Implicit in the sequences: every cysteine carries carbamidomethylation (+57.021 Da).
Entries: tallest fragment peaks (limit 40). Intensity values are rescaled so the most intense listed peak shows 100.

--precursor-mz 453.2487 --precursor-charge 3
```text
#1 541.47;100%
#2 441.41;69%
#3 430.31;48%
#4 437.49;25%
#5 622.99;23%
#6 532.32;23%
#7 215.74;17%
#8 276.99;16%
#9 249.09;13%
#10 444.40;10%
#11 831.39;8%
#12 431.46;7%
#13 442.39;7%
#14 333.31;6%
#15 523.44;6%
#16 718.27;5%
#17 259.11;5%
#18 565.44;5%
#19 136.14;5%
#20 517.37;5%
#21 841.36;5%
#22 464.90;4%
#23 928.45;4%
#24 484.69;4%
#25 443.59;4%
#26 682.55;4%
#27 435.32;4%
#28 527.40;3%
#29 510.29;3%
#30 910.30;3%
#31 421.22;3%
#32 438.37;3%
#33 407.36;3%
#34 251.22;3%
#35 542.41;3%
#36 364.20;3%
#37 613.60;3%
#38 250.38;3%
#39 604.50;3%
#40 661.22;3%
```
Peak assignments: 333.31 is y3 | 430.31 is y4 | 215.74 is y4²⁺ | 517.37 is y5 | 661.22 is y7 | 718.27 is y8 | 831.39 is y9 | 484.69 is y10²⁺ | 541.47 is y11²⁺ | 622.99 is y12²⁺ | 276.99 is b2 | 527.40 is b4 | 841.36 is b8 | 421.22 is b8²⁺ | 928.45 is b9 | 464.90 is b9²⁺ | 532.32 is y11-H2O²⁺ | 249.09 is a2 | 136.14 is imm. Y | 431.46 is y4 13C
Sequences that fit:
#1 LYLHIGGSSPSAR [99%]
Molecular formula: C60H96N18O18
Precursor mass error: +6.8 ppm
Cleavages seen: 9 of 12
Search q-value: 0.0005
Protein: Dem protein (Os02g0178500, A3A3R8)

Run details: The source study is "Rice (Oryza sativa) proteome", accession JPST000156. Origin (species): Oryza sativa. Proteolysis: trypsin. Instrument = LTQ Orbitrap. Expect fragment mass errors of up to 0.5 m/z.